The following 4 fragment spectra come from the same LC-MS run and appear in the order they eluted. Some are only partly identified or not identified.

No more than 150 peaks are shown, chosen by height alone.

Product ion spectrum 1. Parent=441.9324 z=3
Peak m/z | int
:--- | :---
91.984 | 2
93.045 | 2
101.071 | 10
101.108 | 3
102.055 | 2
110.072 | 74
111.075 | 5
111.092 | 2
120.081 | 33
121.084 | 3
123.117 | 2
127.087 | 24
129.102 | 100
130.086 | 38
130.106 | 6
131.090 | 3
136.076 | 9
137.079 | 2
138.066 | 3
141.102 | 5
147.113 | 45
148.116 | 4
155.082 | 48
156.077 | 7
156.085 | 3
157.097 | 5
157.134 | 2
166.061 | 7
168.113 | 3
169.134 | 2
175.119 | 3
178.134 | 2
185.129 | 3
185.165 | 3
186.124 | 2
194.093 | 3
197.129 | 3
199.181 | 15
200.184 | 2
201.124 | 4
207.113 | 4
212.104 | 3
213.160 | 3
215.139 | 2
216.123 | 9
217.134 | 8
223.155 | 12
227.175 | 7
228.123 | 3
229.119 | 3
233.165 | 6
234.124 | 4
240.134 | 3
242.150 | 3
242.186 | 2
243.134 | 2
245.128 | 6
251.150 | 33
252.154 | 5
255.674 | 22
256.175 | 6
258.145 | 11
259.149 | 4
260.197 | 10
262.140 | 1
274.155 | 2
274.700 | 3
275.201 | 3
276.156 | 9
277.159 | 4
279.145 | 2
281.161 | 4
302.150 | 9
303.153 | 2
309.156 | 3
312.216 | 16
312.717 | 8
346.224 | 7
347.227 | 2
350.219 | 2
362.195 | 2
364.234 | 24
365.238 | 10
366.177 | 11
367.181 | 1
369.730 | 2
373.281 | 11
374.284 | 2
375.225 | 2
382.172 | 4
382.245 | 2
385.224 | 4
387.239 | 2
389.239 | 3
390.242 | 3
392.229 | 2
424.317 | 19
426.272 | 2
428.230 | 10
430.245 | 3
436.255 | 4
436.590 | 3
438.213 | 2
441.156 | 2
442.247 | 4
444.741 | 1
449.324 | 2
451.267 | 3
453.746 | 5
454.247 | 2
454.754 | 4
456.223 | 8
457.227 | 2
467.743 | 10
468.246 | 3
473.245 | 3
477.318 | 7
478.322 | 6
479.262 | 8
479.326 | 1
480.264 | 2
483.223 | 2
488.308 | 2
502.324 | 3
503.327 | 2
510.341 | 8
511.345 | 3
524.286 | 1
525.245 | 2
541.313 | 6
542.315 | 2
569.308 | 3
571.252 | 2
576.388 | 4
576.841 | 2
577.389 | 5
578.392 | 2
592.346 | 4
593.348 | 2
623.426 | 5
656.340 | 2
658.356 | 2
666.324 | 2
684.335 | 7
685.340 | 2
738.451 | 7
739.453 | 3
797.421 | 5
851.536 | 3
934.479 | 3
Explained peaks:
mz,ion
147.113,y1 +K
260.197,y2 +L
373.281,y3 +L
510.341,y4 +H
255.674,y4^2
623.426,y5 +L
312.216,y5^2
738.451,y6 +D
369.730,y6^2
851.536,y7 +I
426.272,y7^2
576.841,y10^2 +GPF
129.102,y1-H2O
130.086,y1-NH3
242.186,y2-H2O
212.104,b2-NH3
309.156,b3-NH3
155.082,b3-NH3^2
456.223,b4-NH3
228.123,b4-H2O^2
569.308,b5-NH3
684.335,b6-NH3
797.421,b7-NH3
934.479,b8-NH3
467.743,b8-NH3^2
524.286,b9-NH3^2
436.255,precursor-NH3^3
199.181,internal LL-CO
201.124,internal ID-CO
217.134,internal PF-CO
223.155,internal LH-CO
227.175,internal LL
229.119,internal ID
245.128,internal PF
251.150,internal LH
302.150,internal GPF
364.234,internal LHL
366.177,internal DLH
477.318,internal LHLL
479.262,internal IDLH
101.108,imm(K)
110.072,imm(H)
120.081,imm(F)
111.075,imm(H) M+1
121.084,imm(F) M+1
130.106,y1-H2O M+1
131.090,y1-NH3 M+1
148.116,y1 M+1
200.184,internal LL-CO M+1
252.154,internal LH M+1
256.175,y4^2 M+1
303.153,internal GPF M+1
312.717,y5^2 M+1
365.238,internal LHL M+1
367.181,internal DLH M+1
374.284,y3 M+1
436.590,precursor-NH3^3 M+1
457.227,b4-NH3 M+1
468.246,b8-NH3^2 M+1
480.264,internal IDLH M+1
511.345,y4 M+1
685.340,b6-NH3 M+1
739.453,y6 M+1
Sequence: [Carbamyl]-KGPFIDLHLLK
Certainty: likely
Neutral mass: 1322.775 Da

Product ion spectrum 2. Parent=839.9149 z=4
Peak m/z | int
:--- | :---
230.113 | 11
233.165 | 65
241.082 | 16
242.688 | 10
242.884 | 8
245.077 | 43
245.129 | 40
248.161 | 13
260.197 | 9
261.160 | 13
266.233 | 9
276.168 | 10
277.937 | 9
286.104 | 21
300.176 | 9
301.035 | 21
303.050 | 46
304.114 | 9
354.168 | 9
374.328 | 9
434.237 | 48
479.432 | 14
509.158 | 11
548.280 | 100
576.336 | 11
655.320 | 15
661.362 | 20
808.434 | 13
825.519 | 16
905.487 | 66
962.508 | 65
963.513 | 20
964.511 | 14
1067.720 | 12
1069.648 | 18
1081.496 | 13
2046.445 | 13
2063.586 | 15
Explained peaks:
mz,ion
276.168,y2 +TR
434.237,y4 +GT
548.280,y5 +N
661.362,y6 +I
808.434,y7 +F
905.487,y8 +P
962.508,y9 +G
261.160,b2 +FI
655.320,b5 +EQH
233.165,a2
245.077,internal DE
245.129,internal PF
286.104,internal TSD-H2O
304.114,internal TSD
963.513,y9 M+1
964.511,y9 M+2
Sequence: FIEQHPNHQGSIAFLITSDEEGPFINGTTR as its M+1 isotope
Certainty: possible
Other possibilities: FIEQHPN[Deamidated]HQGSIAFLITSDEEGPFINGTTR - unlikely; FIEQHPNHQ[Deamidated]GSIAFLITSDEEGPFINGTTR - unlikely
Neutral mass: 3355.630 Da (M+1 peak)

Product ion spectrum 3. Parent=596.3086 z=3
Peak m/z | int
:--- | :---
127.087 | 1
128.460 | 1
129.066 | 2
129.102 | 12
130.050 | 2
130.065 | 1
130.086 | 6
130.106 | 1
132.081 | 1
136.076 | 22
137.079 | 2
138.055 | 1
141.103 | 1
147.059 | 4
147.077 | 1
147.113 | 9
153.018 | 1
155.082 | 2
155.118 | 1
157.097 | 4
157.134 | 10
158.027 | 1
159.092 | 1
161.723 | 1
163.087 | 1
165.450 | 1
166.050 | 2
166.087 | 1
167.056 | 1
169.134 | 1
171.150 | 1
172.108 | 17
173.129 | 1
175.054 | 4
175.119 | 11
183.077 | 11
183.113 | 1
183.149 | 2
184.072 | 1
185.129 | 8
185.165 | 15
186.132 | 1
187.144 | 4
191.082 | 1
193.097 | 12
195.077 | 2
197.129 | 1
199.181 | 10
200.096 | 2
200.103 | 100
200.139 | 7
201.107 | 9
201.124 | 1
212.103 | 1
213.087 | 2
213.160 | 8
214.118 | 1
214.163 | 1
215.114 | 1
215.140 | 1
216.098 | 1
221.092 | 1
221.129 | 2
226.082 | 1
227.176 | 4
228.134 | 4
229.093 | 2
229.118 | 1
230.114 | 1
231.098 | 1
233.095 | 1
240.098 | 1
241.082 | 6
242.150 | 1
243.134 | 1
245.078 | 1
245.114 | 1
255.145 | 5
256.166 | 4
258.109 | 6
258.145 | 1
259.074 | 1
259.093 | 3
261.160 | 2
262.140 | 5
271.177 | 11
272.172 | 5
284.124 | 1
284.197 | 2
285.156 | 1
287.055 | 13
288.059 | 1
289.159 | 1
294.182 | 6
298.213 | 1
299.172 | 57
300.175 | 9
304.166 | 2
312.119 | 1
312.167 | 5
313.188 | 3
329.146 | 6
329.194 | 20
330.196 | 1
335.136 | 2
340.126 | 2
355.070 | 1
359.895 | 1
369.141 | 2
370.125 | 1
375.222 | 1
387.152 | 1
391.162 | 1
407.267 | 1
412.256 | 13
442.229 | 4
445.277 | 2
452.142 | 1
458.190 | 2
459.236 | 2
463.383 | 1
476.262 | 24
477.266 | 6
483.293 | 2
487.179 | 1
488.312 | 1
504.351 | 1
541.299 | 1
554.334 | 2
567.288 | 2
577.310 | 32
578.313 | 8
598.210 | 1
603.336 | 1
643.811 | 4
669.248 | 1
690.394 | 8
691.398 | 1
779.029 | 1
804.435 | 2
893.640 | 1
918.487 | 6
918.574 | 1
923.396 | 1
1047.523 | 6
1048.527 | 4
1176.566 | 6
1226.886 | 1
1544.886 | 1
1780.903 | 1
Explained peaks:
mz,ion
175.119,y1 +R
272.172,y2 +P
329.194,y3 +G
476.262,y4 +F
577.310,y5 +T
289.159,y5^2
690.394,y6 +L
804.435,y7 +N
918.487,y8 +N
1047.523,y9 +E
1176.566,y10 +E
200.103,b2 +[Carbamyl]-GV
299.172,b3 +V
412.256,b4 +I
483.293,b5 +A
255.145,y2-NH3
312.167,y3-NH3
459.236,y4-NH3
643.811,y11-H2O^2
172.108,a2
271.177,a3
127.087,internal GP-CO
155.082,internal GP
157.134,internal IA-CO
185.129,internal IA
185.165,internal VI-CO
187.144,internal LT-CO
197.129,internal LT-H2O
200.139,internal NL-CO
213.160,internal VI
215.140,internal LT
228.134,internal NL
229.093,internal NN
230.114,internal QE-CO
231.098,internal EE-CO
240.098,internal QE-H2O
241.082,internal EE-H2O
258.109,internal QE
259.093,internal EE
284.197,internal VIA
313.188,internal IAQ
329.146,internal AQE
369.141,internal QEE-H2O
387.152,internal QEE
442.229,internal IAQE
458.190,internal AQEE
487.179,internal EENN
186.132,internal IA M+1
201.107,b2 M+1
214.163,internal VI M+1
300.175,b3 M+1
330.196,y3 M+1
477.266,y4 M+1
578.313,y5 M+1
691.398,y6 M+1
1048.527,y9 M+1
Sequence: [Carbamyl]-GVVIAQEENNLTFGPR
Certainty: probable
Chemical formula: C77H123N23O26 | Error: +1.7 ppm | Bond coverage: 14 of 15 | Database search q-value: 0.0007 | Neutral mass: 1785.904 Da

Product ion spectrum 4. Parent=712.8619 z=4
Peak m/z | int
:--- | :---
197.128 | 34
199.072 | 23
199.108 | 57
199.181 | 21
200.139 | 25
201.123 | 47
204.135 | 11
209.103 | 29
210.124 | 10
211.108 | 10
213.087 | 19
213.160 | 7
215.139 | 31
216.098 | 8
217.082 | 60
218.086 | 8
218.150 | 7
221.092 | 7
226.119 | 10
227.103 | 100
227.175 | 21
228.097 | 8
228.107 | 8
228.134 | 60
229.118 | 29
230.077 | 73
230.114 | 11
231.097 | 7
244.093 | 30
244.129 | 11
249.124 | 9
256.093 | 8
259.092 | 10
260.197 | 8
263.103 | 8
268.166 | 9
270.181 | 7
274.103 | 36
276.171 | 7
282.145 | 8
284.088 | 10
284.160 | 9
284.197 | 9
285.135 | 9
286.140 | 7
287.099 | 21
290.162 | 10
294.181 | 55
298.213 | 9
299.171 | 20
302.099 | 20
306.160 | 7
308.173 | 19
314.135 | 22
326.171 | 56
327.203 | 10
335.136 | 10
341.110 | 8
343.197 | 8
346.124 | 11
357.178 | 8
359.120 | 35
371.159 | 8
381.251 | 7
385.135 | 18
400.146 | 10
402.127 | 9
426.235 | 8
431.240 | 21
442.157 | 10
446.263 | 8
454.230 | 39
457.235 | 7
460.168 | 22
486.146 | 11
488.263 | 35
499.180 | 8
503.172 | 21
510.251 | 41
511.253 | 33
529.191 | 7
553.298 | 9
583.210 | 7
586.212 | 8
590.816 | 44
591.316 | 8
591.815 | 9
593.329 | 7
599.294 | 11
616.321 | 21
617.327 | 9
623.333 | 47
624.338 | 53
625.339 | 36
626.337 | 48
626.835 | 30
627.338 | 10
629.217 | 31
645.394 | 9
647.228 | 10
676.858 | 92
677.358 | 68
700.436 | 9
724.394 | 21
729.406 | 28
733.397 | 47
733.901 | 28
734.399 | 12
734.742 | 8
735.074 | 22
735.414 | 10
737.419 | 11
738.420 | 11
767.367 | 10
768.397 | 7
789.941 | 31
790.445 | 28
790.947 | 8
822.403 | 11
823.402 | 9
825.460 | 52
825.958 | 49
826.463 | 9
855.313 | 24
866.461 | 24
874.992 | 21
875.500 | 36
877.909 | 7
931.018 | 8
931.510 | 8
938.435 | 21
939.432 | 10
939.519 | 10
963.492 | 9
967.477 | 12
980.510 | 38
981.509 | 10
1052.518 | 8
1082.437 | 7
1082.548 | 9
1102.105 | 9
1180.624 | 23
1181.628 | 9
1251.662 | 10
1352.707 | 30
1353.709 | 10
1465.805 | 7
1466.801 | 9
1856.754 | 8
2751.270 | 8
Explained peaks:
mz,ion
294.181,y2 +FK
431.240,y3 +H
488.263,y4 +G
616.321,y5 +Q
729.406,y6 +L
866.461,y7 +H
980.510,y8 +N
1180.624,y10 +SI
590.816,y10^2
1251.662,y11 +A
626.337,y11^2
1352.707,y12 +T
676.858,y12^2
1465.805,y13 +L
733.397,y13^2
789.941,y14^2 +L
825.460,y15^2 +A
874.992,y16^2 +V
230.077,b2 +[Carbamyl]-GE
287.099,b3 +G
402.127,b4 +D
503.172,b5 +T
647.228,b7 +GS
276.171,y2-H2O
599.294,y5-NH3
724.394,y13-H2O^2
629.217,b7-H2O
855.313,b9-H2O
1082.437,b11-H2O
256.093,internal GDT-H2O
274.103,internal GDT
284.088,internal EGD-H2O
284.197,internal VAL
298.213,internal ALL
299.171,internal QVA
302.099,internal EGD
314.135,internal SPE
326.171,internal PEV
327.203,internal VQV
357.178,internal EVQ
371.159,internal GSPE
454.230,internal PEVQ
553.298,internal PEVQV
624.338,internal PEVQVA
591.316,y10^2 M+1
591.815,y10^2 M+2
617.327,y5 M+1
625.339,internal PEVQVA M+1
626.835,y11^2 M+1
627.338,y11^2 M+2
677.358,y12^2 M+1
733.901,y13^2 M+1
734.399,y13^2 M+2
790.445,y14^2 M+1
790.947,y14^2 M+2
825.958,y15^2 M+1
826.463,y15^2 M+2
875.500,y16^2 M+1
981.509,y8 M+1
1181.628,y10 M+1
1353.709,y12 M+1
1466.801,y13 M+1
Sequence: [Carbamyl]-GEGDTGSPEVQVALLTASINHLQGHFK
Certainty: probable
Chemical formula: C123H194N36O42 | Error: +1.2 ppm | Bond coverage: 19 of 26 | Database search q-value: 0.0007 | Neutral mass: 2847.418 Da

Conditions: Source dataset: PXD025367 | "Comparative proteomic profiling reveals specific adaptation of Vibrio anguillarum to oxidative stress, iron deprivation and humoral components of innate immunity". Taxon: Vibrio anguillarum. Proteins were cut into peptides with trypsin. The mass spectrometer used was Q Exactive, with HCD as the fragmentation method.